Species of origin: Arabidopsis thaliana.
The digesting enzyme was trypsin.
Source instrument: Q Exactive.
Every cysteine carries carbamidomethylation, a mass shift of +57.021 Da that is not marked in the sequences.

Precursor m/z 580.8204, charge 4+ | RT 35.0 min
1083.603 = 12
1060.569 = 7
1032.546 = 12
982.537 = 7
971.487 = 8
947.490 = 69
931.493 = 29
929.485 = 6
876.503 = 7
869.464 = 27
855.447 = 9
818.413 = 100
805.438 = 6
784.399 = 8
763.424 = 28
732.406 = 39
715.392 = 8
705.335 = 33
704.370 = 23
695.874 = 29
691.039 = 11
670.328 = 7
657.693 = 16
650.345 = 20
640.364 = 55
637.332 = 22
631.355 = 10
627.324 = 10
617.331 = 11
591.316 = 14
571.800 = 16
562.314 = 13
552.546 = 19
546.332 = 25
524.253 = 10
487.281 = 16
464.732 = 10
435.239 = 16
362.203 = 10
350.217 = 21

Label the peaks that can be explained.
| m/z | ion |
|---|---|
| 362.203 | y3 +SQK |
| 546.332 | y5 +AL |
| 732.406 | y6 +W |
| 869.464 | y7 +H |
| 435.239 | y7^2 |
| 982.537 | y8 +L |
| 1083.603 | y9 +T |
| 640.364 | y11^2 +PV |
| 657.693 | y17^3 |
| 552.546 | y19^4 +HV |
| 350.217 | b3 +IHV |
| 637.332 | b6 +ATD |
| 784.399 | b7 +F |
| 631.355 | y11-18^2 |
| 695.874 | y12-18^2 |

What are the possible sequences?
* IHVATDFKEPVTLHWALSQK, 0.99